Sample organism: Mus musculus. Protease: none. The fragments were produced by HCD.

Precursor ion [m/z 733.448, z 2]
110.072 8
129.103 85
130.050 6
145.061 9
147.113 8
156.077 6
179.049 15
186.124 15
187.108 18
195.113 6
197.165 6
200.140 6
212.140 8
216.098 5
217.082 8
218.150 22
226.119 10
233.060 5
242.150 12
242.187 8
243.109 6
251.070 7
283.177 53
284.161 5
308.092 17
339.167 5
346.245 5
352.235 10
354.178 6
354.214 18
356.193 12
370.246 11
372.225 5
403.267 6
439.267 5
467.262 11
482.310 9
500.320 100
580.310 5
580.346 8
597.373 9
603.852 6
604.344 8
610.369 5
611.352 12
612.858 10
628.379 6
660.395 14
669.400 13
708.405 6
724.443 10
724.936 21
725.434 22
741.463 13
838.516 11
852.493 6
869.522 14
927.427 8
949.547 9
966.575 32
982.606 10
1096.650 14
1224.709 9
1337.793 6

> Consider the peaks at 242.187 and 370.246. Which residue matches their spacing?
The peaks are 128.059 apart, matching glutamine (Q) with residue mass 128.059.

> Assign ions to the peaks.
y1 +K = 147.113, y2 +A = 218.150, y3 +K = 346.245, y4 +G = 403.267, y5 +P = 500.320, y6 +Q = 628.379, y7 +L = 741.463, y8 +Q = 869.522, y9 +L = 982.606, y10 +N = 1096.650, y11 +Q = 1224.709, y11^2 = 612.858, y12 +L = 1337.793, y12^2 = 669.400, b2 +KL = 242.187, b3 +Q = 370.246, b5 +NL = 597.373, b6 +Q = 725.434, b7 +L = 838.516, b8 +Q = 966.575, b12^2 = 660.395, y1-H2O = 129.103, y2-H2O = 200.140, y6-NH3 = 611.352, y8-NH3 = 852.493, y11-NH3^2 = 604.344, b3-H2O = 352.235, b4-NH3 = 467.262, b5-NH3 = 580.346, b6-NH3 = 708.405, b6-H2O^2 = 354.214, b8-NH3 = 949.547, p-H2O^2 = 724.443, p-NH3^2 = 724.936, internal-GK = 186.124, internal-QP = 226.119, internal-LQ = 242.150, internal-QN = 243.109, internal-PGK = 283.177, internal-LQN = 356.193

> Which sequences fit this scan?
KLQNLQLQPGKAK
ID confidence: 99%

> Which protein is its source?
Sterol carrier protein 2 (Scp2, P32020), residues 534 to 546.

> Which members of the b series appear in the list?
b2, b3, b5, b6, b7, b8 and b12.

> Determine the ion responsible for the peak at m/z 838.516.
The identity of the m/z 838.516 peak is b7: the first 7 residues (KLQNLQL), charge 1+.